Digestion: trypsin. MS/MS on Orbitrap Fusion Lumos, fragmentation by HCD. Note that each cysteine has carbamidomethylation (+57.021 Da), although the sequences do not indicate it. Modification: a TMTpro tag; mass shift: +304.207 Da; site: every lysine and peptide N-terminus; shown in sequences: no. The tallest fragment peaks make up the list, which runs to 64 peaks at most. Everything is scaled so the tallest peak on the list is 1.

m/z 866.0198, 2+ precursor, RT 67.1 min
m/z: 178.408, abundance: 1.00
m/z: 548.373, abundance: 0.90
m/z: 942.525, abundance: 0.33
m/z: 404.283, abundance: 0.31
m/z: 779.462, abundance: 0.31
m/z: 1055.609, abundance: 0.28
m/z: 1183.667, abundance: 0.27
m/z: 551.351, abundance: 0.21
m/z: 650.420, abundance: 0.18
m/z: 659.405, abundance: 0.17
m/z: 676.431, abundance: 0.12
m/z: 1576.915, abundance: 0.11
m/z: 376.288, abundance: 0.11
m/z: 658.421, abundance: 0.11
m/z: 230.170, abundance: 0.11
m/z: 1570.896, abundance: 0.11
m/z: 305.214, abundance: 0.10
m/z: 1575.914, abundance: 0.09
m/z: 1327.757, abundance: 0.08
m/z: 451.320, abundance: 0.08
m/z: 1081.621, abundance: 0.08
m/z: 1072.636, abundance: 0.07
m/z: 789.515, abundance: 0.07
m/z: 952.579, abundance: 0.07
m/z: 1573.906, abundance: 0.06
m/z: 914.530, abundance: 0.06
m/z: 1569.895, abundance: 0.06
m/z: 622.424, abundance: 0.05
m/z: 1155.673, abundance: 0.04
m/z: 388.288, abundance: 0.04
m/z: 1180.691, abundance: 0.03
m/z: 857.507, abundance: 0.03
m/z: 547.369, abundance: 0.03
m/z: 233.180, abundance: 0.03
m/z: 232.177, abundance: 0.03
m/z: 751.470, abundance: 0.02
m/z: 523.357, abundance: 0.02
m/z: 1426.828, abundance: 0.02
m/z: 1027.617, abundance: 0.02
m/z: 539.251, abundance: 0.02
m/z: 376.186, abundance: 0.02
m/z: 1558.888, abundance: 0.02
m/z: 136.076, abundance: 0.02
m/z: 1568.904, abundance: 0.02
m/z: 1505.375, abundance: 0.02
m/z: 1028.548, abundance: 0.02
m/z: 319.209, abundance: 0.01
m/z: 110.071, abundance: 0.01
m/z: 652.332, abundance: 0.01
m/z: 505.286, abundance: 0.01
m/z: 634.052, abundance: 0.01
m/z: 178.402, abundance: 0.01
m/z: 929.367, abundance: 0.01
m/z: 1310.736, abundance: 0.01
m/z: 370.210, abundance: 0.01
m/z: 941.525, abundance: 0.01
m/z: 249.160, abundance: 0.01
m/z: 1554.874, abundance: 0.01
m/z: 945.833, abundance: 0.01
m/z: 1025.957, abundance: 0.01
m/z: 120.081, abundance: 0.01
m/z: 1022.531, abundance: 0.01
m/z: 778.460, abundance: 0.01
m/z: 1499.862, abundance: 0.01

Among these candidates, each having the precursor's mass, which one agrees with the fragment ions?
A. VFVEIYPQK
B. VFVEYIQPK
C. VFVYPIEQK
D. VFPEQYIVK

The answer is VFVEYIQPK, option B. b and y ions matched to peaks: 11 for A, 15 for B, 7 for C and 5 for D.

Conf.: 99%
Interpreted peaks: 548.373 (y2); 942.525 (b5); 404.283 (b1); 779.462 (b4); 1055.609 (b6); 1183.667 (b7); 551.351 (b2); 650.420 (b3); 659.405 (y3-NH3); 676.431 (y3); 376.288 (a1); 658.421 (y3-H2O); 305.214 (tag ion); 1327.757 (y8); 451.320 (y1); 1081.621 (y6); 789.515 (y4); 952.579 (y5); 914.530 (a5); 622.424 (a3); 1155.673 (a7); 1180.691 (y7); 857.507 (parent-NH3(2+)); 751.470 (a4); 523.357 (a2); 1027.617 (a6); 539.251 (internal FVEY); 376.186 (internal FVE); 136.076 (immonium Y); 1310.736 (y8-NH3); 120.081 (immonium F)